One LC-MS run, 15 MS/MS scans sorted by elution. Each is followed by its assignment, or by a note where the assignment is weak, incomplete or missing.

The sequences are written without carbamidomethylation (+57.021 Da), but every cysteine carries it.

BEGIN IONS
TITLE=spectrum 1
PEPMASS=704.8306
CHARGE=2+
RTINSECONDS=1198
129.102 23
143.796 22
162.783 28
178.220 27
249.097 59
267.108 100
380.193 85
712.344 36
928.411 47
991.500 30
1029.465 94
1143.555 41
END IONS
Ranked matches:
1. EHLTSEAASGNHR: 0.90
Calculated mass: 1407.6491 Da
Stretches of unproven order: E1-H2, S5-E6, A7-R13
Peak annotations: 249.097 -> b2-H2O, 267.108 -> b2, 380.193 -> b3, 712.344 -> y7, 928.411 -> y9, 1029.465 -> y10

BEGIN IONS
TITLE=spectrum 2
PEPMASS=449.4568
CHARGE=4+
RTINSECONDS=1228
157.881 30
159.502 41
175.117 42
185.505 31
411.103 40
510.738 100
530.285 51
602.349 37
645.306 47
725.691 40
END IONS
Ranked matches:
1. EKETTGESCKDHFAR: 0.90
Calculated mass: 1793.8003 Da
Stretches of unproven order: E1-E7, S8-K10, H12-A14
Peak annotations: 175.117 -> y1, 510.738 -> y8++, 530.285 -> y4, 645.306 -> y5

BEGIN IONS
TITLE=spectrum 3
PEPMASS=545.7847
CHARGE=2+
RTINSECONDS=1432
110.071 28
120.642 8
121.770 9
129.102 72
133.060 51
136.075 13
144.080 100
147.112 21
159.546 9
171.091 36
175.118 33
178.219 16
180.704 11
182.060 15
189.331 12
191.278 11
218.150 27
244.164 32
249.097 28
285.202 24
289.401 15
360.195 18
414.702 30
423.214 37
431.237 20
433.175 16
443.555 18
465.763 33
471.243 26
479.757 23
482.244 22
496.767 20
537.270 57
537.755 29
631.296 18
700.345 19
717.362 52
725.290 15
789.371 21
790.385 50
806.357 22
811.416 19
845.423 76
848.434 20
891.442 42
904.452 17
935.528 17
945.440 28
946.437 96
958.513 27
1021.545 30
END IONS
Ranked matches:
1. KRPGYDQLN: 0.95
Calculated mass: 1089.5567 Da
Stretches of unproven order: K1-R2, P3-D6
Peak annotations: 133.060 -> y1, 136.075 -> immonium Y, 285.202 -> b2, 414.702 -> b7-NH3++, 423.214 -> b7++, 471.243 -> b8-NH3++, 479.757 -> b8++, 537.270 -> precursor-NH3++, 717.362 -> b6, 806.357 -> y7, 845.423 -> b7, 945.440 -> y8-NH3, 958.513 -> b8

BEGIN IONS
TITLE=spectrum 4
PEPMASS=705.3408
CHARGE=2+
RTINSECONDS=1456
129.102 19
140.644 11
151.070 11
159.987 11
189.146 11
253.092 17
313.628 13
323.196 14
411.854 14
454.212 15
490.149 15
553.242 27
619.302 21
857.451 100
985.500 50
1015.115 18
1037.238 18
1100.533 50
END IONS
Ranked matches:
1. ATHDGAPELGAGGTR: 0.90
Calculated mass: 1408.6695 Da
Stretches of unproven order: A1-T2, G5-A6, P7-R15
Peak annotations: 253.092 -> internal HD, 553.242 -> b6, 619.302 -> y13++, 857.451 -> y9, 985.500 -> y11, 1100.533 -> y12

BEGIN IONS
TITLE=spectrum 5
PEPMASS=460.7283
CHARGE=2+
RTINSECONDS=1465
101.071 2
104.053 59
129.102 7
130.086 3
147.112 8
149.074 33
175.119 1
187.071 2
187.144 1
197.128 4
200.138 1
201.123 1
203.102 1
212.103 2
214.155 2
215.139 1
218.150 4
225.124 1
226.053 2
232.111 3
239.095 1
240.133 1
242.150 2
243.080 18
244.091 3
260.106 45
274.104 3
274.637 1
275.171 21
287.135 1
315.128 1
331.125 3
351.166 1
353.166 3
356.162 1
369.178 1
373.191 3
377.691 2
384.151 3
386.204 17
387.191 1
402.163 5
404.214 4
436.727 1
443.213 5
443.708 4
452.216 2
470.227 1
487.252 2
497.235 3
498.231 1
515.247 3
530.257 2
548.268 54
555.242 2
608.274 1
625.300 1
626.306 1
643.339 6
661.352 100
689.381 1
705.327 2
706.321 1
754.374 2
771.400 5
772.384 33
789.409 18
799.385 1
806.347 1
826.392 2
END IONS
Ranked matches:
1. MQLSGEGAK: 0.99
Calculated mass: 919.4433 Da
Stretches of unproven order: S4-G5
Peak annotations: 101.071 -> immonium Q, 104.053 -> immonium M, 129.102 -> y1-H2O, 130.086 -> y1-NH3, 147.112 -> y1, 187.071 -> internal GE, 200.138 -> y2-H2O, 201.123 -> y2-NH3, 214.155 -> internal QL-CO, 218.150 -> y2, 232.111 -> a2, 242.150 -> internal QL, 243.080 -> b2-NH3, 244.091 -> internal GEG, 260.106 -> b2, 274.104 -> internal SGE, 274.637 -> y6++, 275.171 -> y3, 315.128 -> internal GEGA, 331.125 -> internal SGEG, 356.162 -> b3-NH3, 373.191 -> b3, 386.204 -> y4-H2O, 387.191 -> y4-NH3, 404.214 -> y4, 452.216 -> precursor-NH3++, 530.257 -> y6-H2O, 548.268 -> y6, 643.339 -> y7-H2O, 661.352 -> y7, 771.400 -> y8-H2O, 772.384 -> y8-NH3, 789.409 -> y8

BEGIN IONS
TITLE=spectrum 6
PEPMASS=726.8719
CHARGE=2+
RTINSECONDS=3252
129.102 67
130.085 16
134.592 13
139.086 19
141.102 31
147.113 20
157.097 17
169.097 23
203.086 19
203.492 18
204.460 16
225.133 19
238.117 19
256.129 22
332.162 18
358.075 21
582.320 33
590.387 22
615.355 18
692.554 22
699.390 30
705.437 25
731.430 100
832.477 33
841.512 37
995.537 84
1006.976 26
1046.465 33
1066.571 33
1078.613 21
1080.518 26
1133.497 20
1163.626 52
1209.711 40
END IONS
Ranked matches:
1. MASPAYTPLTTTAK: 0.99
Calculated mass: 1451.7330 Da
Stretches of unproven order: M1-A2, P8-A13
Peak annotations: 129.102 -> y1-H2O, 130.085 -> y1-NH3, 147.113 -> y1, 203.086 -> b2, 238.117 -> internal ASP-H2O, 256.129 -> internal ASP, 332.162 -> internal PAY, 582.320 -> y11++, 731.430 -> y7, 832.477 -> y8, 995.537 -> y9, 1066.571 -> y10, 1163.626 -> y11

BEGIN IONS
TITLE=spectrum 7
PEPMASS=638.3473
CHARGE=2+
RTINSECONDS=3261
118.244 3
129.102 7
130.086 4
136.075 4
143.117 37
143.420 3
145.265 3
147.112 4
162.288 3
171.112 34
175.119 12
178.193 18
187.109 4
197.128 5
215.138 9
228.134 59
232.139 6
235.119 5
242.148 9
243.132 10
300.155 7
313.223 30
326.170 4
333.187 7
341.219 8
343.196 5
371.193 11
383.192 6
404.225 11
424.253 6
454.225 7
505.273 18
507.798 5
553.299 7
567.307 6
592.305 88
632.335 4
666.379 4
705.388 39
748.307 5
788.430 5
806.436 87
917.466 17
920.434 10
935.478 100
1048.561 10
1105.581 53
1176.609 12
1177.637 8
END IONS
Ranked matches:
1. VAGLETISTATGR: 0.99
Calculated mass: 1274.6830 Da
Stretches of unproven order: V1-A2
Peak annotations: 143.117 -> a2, 171.112 -> b2, 175.119 -> y1, 197.128 -> internal TI-H2O, 215.138 -> internal TI, 228.134 -> b3, 232.139 -> y2, 242.148 -> internal AGL, 243.132 -> internal LE, 300.155 -> internal GLE, 313.223 -> a4, 333.187 -> y3, 341.219 -> b4, 371.193 -> internal AGLE, 404.225 -> y4, 505.273 -> y5, 553.299 -> y11++, 592.305 -> y6, 666.379 -> b7-H2O, 705.388 -> y7, 788.430 -> y8-H2O, 806.436 -> y8, 917.466 -> y9-H2O, 935.478 -> y9, 1048.561 -> y10, 1105.581 -> y11

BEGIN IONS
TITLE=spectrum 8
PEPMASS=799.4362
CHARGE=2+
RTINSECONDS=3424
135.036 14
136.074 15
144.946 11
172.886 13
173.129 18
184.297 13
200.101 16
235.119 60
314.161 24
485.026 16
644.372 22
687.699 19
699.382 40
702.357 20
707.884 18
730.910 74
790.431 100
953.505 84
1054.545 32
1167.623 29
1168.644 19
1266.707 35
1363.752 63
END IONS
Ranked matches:
1. HPPVLTPPDQEVIR: 0.99
Calculated mass: 1596.8624 Da
Stretches of unproven order: P7-D9, Q10-R14
Peak annotations: 235.119 -> b2, 314.161 -> b3-H2O, 644.372 -> y5, 730.910 -> y13++, 790.431 -> precursor-H2O++, 953.505 -> y8, 1054.545 -> y9, 1167.623 -> y10, 1266.707 -> y11, 1363.752 -> y12

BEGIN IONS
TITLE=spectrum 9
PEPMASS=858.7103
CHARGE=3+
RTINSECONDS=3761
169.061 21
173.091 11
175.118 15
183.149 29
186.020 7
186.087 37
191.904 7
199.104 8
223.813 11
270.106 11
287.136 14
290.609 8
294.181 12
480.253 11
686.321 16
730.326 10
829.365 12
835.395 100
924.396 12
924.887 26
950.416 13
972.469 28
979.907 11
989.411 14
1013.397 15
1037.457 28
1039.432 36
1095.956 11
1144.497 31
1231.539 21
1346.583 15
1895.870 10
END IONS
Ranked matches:
1. GQTPLTEGSEDLDGHSDPEESFAR: 0.99
Calculated mass: 2573.1154 Da
Stretches of unproven order: G1-Q2, T6-E7, G8-D11, G14-H15, P18-E20, S21-A23
Peak annotations: 169.061 -> b2-NH3, 175.118 -> y1, 186.087 -> b2, 270.106 -> b3-NH3, 287.136 -> b3, 480.253 -> y4, 730.326 -> y13++, 835.395 -> y7, 924.396 -> y17++, 950.416 -> y8, 979.907 -> y18-H2O++, 1037.457 -> y9, 1039.432 -> y19++, 1095.956 -> y20++, 1144.497 -> y21++, 1231.539 -> y11, 1346.583 -> y12

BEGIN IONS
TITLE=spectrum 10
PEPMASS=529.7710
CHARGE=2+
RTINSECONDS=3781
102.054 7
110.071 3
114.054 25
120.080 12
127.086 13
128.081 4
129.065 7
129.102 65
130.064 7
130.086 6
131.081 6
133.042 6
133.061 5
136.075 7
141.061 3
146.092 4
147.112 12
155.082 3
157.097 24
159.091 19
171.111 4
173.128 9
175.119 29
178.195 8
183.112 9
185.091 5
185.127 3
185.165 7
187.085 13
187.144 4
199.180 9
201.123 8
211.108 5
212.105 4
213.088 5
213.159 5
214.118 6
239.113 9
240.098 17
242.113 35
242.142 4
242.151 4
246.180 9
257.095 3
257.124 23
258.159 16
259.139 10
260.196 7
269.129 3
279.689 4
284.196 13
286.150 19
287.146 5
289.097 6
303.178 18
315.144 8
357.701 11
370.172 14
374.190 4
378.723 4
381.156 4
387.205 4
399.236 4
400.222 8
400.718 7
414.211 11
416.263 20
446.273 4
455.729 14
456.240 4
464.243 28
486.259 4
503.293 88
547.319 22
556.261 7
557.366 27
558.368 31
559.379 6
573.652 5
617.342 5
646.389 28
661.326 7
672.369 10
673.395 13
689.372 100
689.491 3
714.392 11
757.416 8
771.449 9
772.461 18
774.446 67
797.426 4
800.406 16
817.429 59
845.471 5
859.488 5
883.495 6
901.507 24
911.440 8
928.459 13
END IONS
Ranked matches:
1. [Acetyl]-AQQWSLQR: 0.99
Calculated mass: 1057.5305 Da
Stretches of unproven order: none
Peak annotations: 114.054 -> b1, 159.091 -> immonium W, 175.119 -> y1, 214.118 -> a2, 242.113 -> b2, 286.150 -> y2-NH3, 303.178 -> y2, 370.172 -> b3, 387.205 -> internal WSL, 399.236 -> y3-NH3, 416.263 -> y3, 464.243 -> y7-H2O++, 503.293 -> y4, 689.372 -> y5, 800.406 -> y6-NH3, 817.429 -> y6, 928.459 -> y7-NH3

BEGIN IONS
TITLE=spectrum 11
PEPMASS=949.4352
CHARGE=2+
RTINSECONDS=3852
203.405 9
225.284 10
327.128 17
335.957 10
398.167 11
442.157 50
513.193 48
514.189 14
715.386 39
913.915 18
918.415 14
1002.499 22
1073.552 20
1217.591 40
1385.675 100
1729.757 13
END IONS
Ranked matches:
1. APGGDDPAGSAGETPGWLSR: 0.90
Calculated mass: 1896.8602 Da
Stretches of unproven order: G3-D5, P7-A8, G9-S10, G12-T14, P15-R20
Peak annotations: 327.128 -> internal PGGD, 398.167 -> b5, 442.157 -> internal PGGDD, 513.193 -> b6, 715.386 -> y6, 913.915 -> y19++, 1002.499 -> y9, 1073.552 -> y10, 1217.591 -> y12, 1385.675 -> y14, 1729.757 -> y18

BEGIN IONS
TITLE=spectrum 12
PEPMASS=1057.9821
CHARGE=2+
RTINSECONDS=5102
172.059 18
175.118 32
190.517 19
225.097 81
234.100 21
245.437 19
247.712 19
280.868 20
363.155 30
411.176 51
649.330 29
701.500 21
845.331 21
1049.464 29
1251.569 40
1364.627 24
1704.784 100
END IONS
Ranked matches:
1. HSWPENLACEELPVYDR: 0.90
Calculated mass: 2113.9527 Da
Stretches of unproven order: H1-S2, P4-N6, A8-L12, P13-D16
Peak annotations: 175.118 -> y1, 225.097 -> b2, 411.176 -> b3, 649.330 -> y5, 1049.464 -> precursor-NH3++, 1251.569 -> y10, 1364.627 -> y11, 1704.784 -> y14

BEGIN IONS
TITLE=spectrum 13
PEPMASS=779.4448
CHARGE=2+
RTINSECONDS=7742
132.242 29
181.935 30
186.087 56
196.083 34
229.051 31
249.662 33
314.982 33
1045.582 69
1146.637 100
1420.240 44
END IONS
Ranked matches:
1. ANLLTTEEILTLAR: 0.60
2. other: 0.40
Peak annotations: 186.087 -> b2, 1045.582 -> y9, 1146.637 -> y10

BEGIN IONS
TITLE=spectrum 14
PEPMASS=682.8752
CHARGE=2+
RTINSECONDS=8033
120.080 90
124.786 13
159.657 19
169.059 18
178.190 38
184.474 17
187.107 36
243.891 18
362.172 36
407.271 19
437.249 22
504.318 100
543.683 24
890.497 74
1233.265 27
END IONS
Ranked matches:
1. DVFLGETVPFIK: 0.90
Calculated mass: 1363.7388 Da
Stretches of unproven order: D1-F3, G5-V8, F10-K12
Peak annotations: 120.080 -> immonium F, 187.107 -> a2, 362.172 -> b3, 407.271 -> y3, 504.318 -> y4, 890.497 -> y8

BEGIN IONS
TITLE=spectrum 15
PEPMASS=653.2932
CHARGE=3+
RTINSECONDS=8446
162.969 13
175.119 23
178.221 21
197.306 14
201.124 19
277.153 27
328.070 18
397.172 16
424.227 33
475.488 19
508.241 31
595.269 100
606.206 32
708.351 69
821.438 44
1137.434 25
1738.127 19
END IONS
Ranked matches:
1. MEDTEPFSAELLSAMMR: 0.90
Calculated mass: 1956.8631 Da
Stretches of unproven order: M1-E5, P6-E10, A14-M16
Peak annotations: 175.119 -> y1, 201.124 -> internal LS, 508.241 -> y4, 595.269 -> y5, 606.206 -> b5, 708.351 -> y6, 821.438 -> y7, 1137.434 -> b10

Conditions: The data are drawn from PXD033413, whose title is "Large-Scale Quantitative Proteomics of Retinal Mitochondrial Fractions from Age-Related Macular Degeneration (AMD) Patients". The sample is from Homo sapiens. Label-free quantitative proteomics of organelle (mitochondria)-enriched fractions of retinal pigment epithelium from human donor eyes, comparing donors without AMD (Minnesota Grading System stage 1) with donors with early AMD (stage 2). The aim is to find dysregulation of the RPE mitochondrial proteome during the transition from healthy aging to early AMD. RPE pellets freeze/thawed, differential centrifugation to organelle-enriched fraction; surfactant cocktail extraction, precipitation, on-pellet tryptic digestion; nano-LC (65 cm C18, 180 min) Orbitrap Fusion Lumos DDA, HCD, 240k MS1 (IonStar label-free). Experimental condition: material: retinal pigment epithelium, organelle-enriched fraction; clinical group: early AMD (Minnesota Grading System stage 2). The proteins had been digested by trypsin. Tandem mass spectra were obtained on Orbitrap Fusion Lumos.